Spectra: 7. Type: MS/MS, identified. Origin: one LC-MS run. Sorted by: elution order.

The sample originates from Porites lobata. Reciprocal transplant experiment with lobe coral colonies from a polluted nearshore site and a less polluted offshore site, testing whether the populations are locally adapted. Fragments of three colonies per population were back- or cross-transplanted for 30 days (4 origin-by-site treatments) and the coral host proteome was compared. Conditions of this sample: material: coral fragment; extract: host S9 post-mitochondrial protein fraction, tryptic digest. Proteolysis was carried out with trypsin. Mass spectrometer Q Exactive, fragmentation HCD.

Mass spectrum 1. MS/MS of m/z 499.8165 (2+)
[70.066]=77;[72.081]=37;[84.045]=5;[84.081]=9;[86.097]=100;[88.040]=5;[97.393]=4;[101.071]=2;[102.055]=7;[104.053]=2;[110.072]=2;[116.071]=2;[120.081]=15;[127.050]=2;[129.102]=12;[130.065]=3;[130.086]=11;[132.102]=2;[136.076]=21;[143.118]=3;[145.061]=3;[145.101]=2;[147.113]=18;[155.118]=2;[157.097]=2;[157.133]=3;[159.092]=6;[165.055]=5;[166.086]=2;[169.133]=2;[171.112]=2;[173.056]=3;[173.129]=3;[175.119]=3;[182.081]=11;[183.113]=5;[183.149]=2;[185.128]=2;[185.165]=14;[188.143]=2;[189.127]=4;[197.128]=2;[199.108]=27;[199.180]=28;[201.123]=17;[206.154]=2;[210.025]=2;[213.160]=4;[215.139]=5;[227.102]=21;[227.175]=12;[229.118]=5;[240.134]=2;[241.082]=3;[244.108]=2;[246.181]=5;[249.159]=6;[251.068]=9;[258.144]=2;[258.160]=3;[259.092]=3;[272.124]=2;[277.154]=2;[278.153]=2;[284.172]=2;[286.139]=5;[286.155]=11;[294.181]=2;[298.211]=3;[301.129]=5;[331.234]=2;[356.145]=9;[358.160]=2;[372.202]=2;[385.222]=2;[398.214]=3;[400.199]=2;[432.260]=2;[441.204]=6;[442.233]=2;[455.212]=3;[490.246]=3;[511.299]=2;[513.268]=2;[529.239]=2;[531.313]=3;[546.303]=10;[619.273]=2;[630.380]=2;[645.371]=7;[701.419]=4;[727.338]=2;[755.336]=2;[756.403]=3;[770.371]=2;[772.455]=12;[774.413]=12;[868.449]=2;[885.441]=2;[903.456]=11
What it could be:
1. LLAAVAEALK (0.99)
Matched peaks: 147.113 -> y1; 331.234 -> y3; 531.313 -> y5; 630.380 -> y6; 701.419 -> y7; 772.455 -> y8; 227.175 -> b2; 298.211 -> b3; 129.102 -> y1-H2O; 130.086 -> y1-NH3; 199.180 -> a2; 272.124 -> internal AEA; 72.081 -> immonium V; 84.045 -> immonium E-H2O; 84.081 -> immonium K-NH3; 86.097 -> immonium L/I; 102.055 -> immonium E

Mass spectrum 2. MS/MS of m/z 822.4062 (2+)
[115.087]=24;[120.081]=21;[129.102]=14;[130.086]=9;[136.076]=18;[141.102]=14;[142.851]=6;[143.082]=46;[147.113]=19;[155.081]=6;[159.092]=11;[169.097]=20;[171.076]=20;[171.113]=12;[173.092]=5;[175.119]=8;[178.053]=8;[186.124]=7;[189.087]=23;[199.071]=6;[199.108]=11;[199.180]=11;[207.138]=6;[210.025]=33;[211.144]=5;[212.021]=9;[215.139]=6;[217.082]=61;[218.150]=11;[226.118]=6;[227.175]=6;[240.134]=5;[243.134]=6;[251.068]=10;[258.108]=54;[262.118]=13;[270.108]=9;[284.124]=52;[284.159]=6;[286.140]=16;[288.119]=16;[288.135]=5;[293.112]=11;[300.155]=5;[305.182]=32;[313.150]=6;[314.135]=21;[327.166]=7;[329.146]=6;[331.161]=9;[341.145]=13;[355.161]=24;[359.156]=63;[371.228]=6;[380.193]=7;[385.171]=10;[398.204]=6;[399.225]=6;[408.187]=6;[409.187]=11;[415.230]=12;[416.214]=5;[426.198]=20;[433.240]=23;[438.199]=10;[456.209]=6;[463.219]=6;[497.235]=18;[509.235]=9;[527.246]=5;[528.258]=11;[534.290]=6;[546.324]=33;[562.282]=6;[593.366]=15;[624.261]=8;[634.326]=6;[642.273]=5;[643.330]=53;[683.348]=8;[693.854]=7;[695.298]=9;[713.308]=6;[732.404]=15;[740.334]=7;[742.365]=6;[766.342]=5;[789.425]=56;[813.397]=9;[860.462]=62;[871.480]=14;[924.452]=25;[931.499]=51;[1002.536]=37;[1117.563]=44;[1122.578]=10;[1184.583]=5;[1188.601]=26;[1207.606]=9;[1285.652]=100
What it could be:
1. AADTPADAAAGWLQSAK (0.99)
Matched peaks: 147.113 -> y1; 218.150 -> y2; 305.182 -> y3; 433.240 -> y4; 546.324 -> y5; 732.404 -> y6; 789.425 -> y7; 860.462 -> y8; 931.499 -> y9; 1002.536 -> y10; 1117.563 -> y11; 1188.601 -> y12; 1285.652 -> y13; 643.330 -> y13^2+; 693.854 -> y14^2+; 143.082 -> b2; 258.108 -> b3; 359.156 -> b4; 456.209 -> b5; 527.246 -> b6; 642.273 -> b7; 713.308 -> b8; 129.102 -> y1-H2O; 130.086 -> y1-NH3; 415.230 -> y4-H2O; 416.214 -> y4-NH3; 634.326 -> y13-H2O^2+; 742.365 -> y15-H2O^2+; 341.145 -> b4-H2O; 438.199 -> b5-H2O; 509.235 -> b6-H2O; 624.261 -> b7-H2O; 695.298 -> b8-H2O; 766.342 -> b9-H2O; 115.087 -> a2; 331.161 -> a4; 813.397 -> parent-H2O^2+; 141.102 -> internal PA-CO; 169.097 -> internal PA; 171.113 -> internal TP-CO; 189.087 -> internal DT-CO; 199.071 -> internal DT-H2O; 199.108 -> internal TP; 217.082 -> internal DT; 270.108 -> internal ADT-H2O; 284.124 -> internal PAD; 288.119 -> internal ADT; 314.135 -> internal DTP; 329.146 -> internal ADAA; 355.161 -> internal PADA; 385.171 -> internal ADTP; 426.198 -> internal PADAA; 497.235 -> internal PADAAA; 159.092 -> immonium W

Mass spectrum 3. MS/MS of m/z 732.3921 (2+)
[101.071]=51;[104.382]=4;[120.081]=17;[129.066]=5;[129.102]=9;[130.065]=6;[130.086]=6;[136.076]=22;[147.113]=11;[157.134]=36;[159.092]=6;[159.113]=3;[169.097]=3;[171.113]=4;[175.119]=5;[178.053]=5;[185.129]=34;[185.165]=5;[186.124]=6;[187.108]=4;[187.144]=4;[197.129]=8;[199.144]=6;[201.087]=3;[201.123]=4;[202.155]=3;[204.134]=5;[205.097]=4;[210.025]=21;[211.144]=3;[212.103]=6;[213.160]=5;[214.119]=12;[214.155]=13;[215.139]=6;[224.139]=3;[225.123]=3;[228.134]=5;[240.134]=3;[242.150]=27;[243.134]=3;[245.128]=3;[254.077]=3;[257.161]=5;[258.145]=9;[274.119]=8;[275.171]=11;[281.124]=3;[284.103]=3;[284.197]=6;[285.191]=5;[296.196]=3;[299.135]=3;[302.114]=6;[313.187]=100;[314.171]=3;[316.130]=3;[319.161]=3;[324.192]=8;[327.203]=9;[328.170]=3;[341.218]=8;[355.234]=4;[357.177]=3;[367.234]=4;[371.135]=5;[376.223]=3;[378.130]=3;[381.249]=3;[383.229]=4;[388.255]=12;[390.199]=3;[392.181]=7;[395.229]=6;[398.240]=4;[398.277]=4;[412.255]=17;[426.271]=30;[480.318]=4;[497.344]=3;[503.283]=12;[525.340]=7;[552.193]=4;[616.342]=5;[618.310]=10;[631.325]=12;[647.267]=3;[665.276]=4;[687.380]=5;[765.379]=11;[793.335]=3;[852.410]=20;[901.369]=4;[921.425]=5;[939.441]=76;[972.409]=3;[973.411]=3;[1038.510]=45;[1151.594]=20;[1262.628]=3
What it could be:
1. ALQLVSSFDDLQK (0.99)
Matched peaks: 147.113 -> y1; 275.171 -> y2; 388.255 -> y3; 503.283 -> y4; 618.310 -> y5; 765.379 -> y6; 852.410 -> y7; 939.441 -> y8; 1038.510 -> y9; 1151.594 -> y10; 185.129 -> b2; 313.187 -> b3; 426.271 -> b4; 525.340 -> b5; 129.102 -> y1-H2O; 130.086 -> y1-NH3; 257.161 -> y2-H2O; 258.145 -> y2-NH3; 921.425 -> y8-H2O; 1262.628 -> y11-NH3; 631.325 -> y11-H2O^2+; 157.134 -> a2; 285.191 -> a3; 398.277 -> a4; 497.344 -> a5; 159.113 -> internal VS-CO; 169.097 -> internal VS-H2O; 185.165 -> internal LV-CO; 187.108 -> internal VS; 213.160 -> internal LV; 214.155 -> internal LQ-CO; 242.150 -> internal LQ; 341.218 -> internal QLV; 355.234 -> internal LQL; 357.177 -> internal DLQ; 378.130 -> internal FDD; 101.071 -> immonium Q; 120.081 -> immonium F

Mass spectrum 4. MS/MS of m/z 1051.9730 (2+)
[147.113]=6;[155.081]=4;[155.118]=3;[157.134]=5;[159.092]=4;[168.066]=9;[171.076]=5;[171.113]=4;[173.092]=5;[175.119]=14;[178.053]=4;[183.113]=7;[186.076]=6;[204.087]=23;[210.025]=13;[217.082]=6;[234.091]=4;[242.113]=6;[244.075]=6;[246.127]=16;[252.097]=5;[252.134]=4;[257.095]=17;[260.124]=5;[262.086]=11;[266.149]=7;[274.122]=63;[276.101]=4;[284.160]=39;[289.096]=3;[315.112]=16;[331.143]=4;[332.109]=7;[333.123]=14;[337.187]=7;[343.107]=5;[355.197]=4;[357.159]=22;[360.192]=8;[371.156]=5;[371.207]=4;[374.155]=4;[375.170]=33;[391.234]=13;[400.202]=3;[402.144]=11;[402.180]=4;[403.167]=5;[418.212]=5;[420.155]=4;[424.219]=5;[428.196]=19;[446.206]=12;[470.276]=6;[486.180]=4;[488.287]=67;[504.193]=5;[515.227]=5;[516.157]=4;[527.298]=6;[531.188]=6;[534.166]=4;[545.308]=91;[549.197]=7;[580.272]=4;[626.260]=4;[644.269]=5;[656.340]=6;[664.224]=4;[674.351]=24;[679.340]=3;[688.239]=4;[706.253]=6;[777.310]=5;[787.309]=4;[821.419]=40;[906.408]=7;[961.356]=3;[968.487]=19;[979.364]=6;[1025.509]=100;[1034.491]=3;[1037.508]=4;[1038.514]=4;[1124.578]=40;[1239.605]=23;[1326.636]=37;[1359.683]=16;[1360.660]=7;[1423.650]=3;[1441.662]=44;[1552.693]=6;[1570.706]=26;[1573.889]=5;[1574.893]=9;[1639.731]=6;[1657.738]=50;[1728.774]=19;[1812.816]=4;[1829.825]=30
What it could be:
1. IC[Carbamidomethyl]TASEDSDVGFFEGPPFK (0.99)
Matched peaks: 147.113 -> y1; 391.234 -> y3; 488.287 -> y4; 545.308 -> y5; 674.351 -> y6; 821.419 -> y7; 968.487 -> y8; 1025.509 -> y9; 1124.578 -> y10; 1239.605 -> y11; 1326.636 -> y12; 1441.662 -> y13; 1570.706 -> y14; 1657.738 -> y15; 1728.774 -> y16; 1829.825 -> y17; 274.122 -> b2; 375.170 -> b3; 446.206 -> b4; 777.310 -> b7; 979.364 -> b9; 470.276 -> y4-H2O; 656.340 -> y6-H2O; 1423.650 -> y13-H2O; 1552.693 -> y14-H2O; 1639.731 -> y15-H2O; 906.408 -> y17-H2O^2+; 357.159 -> b3-H2O; 428.196 -> b4-H2O; 515.227 -> b5-H2O; 644.269 -> b6-H2O; 961.356 -> b9-H2O; 246.127 -> a2; 418.212 -> a4; 155.081 -> internal GP; 173.092 -> internal TA; 217.082 -> internal SE; 234.091 -> internal C[Carbamidomethyl]T-CO; 242.113 -> internal TAS-H2O; 244.075 -> internal C[Carbamidomethyl]T-H2O; 252.134 -> internal GPP; 260.124 -> internal TAS; 262.086 -> internal C[Carbamidomethyl]T; 315.112 -> internal C[Carbamidomethyl]TA-H2O; 332.109 -> internal SED; 333.123 -> internal C[Carbamidomethyl]TA; 420.155 -> internal C[Carbamidomethyl]TAS

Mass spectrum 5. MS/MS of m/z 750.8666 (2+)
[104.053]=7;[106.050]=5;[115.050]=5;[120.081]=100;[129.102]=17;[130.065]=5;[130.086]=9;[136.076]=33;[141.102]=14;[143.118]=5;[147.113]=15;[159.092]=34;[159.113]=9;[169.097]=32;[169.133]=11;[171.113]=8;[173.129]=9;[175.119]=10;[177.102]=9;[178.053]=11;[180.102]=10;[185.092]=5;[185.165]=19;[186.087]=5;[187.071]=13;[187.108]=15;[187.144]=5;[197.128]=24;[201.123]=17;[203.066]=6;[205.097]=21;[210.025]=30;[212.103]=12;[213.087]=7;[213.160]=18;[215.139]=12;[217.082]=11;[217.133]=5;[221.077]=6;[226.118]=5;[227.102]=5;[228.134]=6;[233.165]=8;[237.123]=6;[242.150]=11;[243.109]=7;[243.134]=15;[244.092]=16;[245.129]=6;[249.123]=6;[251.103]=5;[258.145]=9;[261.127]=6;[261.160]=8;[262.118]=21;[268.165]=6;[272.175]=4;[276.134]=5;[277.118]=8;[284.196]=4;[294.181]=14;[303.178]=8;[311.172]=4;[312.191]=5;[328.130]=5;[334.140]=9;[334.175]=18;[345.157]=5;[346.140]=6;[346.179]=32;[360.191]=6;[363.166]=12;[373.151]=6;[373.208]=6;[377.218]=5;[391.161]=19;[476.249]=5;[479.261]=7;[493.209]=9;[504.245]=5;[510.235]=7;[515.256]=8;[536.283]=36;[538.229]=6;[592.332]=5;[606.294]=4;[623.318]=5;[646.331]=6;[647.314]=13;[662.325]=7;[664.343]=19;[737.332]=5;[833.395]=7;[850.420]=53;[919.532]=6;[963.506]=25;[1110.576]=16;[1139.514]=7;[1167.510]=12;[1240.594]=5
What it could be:
1. FGGEFLWQGGQFK (0.99)
Matched peaks: 147.113 -> y1; 294.181 -> y2; 479.261 -> y4; 536.283 -> y5; 664.343 -> y6; 850.420 -> y7; 963.506 -> y8; 1110.576 -> y9; 205.097 -> b2; 262.118 -> b3; 391.161 -> b4; 538.229 -> b5; 129.102 -> y1-H2O; 130.086 -> y1-NH3; 647.314 -> y6-NH3; 833.395 -> y7-NH3; 373.151 -> b4-H2O; 177.102 -> a2; 363.166 -> a4; 510.235 -> a5; 243.109 -> internal QGG; 244.092 -> internal GGE; 334.140 -> internal GEF; 120.081 -> immonium F; 159.092 -> immonium W

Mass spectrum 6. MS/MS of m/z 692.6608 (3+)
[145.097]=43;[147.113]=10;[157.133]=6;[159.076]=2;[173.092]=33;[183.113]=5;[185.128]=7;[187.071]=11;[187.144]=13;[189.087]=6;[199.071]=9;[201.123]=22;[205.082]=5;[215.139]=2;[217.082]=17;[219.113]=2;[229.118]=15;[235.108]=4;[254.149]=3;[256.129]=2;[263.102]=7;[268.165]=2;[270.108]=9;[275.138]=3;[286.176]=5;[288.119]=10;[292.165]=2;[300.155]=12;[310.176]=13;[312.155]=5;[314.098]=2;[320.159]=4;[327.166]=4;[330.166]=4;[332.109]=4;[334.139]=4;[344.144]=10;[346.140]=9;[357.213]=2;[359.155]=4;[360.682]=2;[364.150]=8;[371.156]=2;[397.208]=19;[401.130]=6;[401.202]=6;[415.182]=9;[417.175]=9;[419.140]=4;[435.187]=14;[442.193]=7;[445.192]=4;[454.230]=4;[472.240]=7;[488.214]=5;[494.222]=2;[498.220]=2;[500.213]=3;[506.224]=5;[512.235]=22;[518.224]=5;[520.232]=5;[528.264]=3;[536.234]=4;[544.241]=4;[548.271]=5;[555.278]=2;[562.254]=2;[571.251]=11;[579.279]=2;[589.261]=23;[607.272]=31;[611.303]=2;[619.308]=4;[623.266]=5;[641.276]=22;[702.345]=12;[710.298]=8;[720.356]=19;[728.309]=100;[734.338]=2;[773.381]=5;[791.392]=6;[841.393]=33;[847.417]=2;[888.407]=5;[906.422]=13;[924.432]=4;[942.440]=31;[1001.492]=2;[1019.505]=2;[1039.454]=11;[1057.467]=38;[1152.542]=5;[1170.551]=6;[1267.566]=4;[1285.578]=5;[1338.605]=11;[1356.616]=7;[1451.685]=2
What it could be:
1. TAFDTAIADLDTLSEDSYK (0.99)
Matched peaks: 147.113 -> y1; 310.176 -> y2; 397.208 -> y3; 512.235 -> y4; 641.276 -> y5; 728.309 -> y6; 841.393 -> y7; 942.440 -> y8; 1057.467 -> y9; 1170.551 -> y10; 1285.578 -> y11; 1356.616 -> y12; 173.092 -> b2; 320.159 -> b3; 435.187 -> b4; 536.234 -> b5; 607.272 -> b6; 720.356 -> b7; 791.392 -> b8; 906.422 -> b9; 1019.505 -> b10; 494.222 -> y4-H2O; 623.266 -> y5-H2O; 710.298 -> y6-H2O; 924.432 -> y8-H2O; 1039.454 -> y9-H2O; 520.232 -> y9-H2O^2+; 1152.542 -> y10-H2O; 1267.566 -> y11-H2O; 1338.605 -> y12-H2O; 1451.685 -> y13-H2O; 417.175 -> b4-H2O; 518.224 -> b5-H2O; 589.261 -> b6-H2O; 702.345 -> b7-H2O; 773.381 -> b8-H2O; 888.407 -> b9-H2O; 1001.492 -> b10-H2O; 145.097 -> a2; 292.165 -> a3; 579.279 -> a6; 157.133 -> internal AI-CO; 159.076 -> internal AD-CO; 183.113 -> internal LS-H2O; 185.128 -> internal AI; 187.071 -> internal AD; 187.144 -> internal TL-CO; 189.087 -> internal DT-CO; 199.071 -> internal DT-H2O; 201.123 -> internal LS; 215.139 -> internal TL; 217.082 -> internal DT; 219.113 -> internal AF; 229.118 -> internal DL; 235.108 -> internal FD-CO; 263.102 -> internal FD; 268.165 -> internal TAI-H2O; 270.108 -> internal DTA-H2O; 286.176 -> internal TAI; 288.119 -> internal DTA; 300.155 -> internal IAD; 312.155 -> internal LDT-H2O; 314.098 -> internal SED-H2O; 330.166 -> internal LDT; 332.109 -> internal SED; 334.139 -> internal AFD; 344.144 -> internal DLD; 346.140 -> internal FDT-H2O; 357.213 -> internal TAIA; 364.150 -> internal FDT; 401.202 -> internal DTAI; 415.182 -> internal ADLD; 419.140 -> internal SEDS; 445.192 -> internal DLDT

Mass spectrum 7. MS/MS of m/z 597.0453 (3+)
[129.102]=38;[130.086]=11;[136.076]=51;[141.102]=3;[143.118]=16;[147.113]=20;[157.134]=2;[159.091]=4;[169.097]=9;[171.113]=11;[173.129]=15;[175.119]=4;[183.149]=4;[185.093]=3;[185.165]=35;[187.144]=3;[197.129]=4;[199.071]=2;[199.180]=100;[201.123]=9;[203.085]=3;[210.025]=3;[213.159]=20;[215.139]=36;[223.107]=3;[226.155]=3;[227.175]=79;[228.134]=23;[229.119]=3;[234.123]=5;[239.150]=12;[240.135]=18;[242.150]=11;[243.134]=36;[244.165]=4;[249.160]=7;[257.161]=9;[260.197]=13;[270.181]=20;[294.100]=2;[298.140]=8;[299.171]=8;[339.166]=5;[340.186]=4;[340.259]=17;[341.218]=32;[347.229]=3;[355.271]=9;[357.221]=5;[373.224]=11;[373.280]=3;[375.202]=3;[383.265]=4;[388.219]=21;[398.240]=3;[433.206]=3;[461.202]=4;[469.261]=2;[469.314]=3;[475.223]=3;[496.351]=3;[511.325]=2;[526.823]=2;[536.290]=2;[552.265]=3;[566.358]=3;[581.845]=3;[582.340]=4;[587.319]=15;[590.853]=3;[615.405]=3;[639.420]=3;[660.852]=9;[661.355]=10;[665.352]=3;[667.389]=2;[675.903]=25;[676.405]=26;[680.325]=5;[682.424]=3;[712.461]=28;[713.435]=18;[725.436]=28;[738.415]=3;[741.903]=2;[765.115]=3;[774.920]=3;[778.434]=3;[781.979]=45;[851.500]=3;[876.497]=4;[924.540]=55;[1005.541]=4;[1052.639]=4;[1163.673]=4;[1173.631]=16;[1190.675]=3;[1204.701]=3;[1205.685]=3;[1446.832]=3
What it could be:
1. IIIVGIQKPDPIELLK (0.99)
Matched peaks: 147.113 -> y1; 260.197 -> y2; 373.280 -> y3; 187.144 -> y3^2+; 615.405 -> y5; 712.461 -> y6; 924.540 -> y8; 1052.639 -> y9; 526.823 -> y9^2+; 590.853 -> y10^2+; 675.903 -> y12^2+; 725.436 -> y13^2+; 781.979 -> y14^2+; 227.175 -> b2; 340.259 -> b3; 496.351 -> b5; 129.102 -> y1-H2O; 130.086 -> y1-NH3; 355.271 -> y3-H2O; 1163.673 -> y10-NH3; 581.845 -> y10-H2O^2+; 582.340 -> y10-NH3^2+; 667.389 -> y12-NH3^2+; 199.180 -> a2; 270.181 -> internal IVG; 299.171 -> internal GIQ; 340.186 -> internal PIE; 383.265 -> internal IIVG; 398.240 -> internal VGIQ; 552.265 -> internal PDPIE; 566.358 -> internal PIELL; 665.352 -> internal PDPIEL; 676.405 -> y12^2+ isotope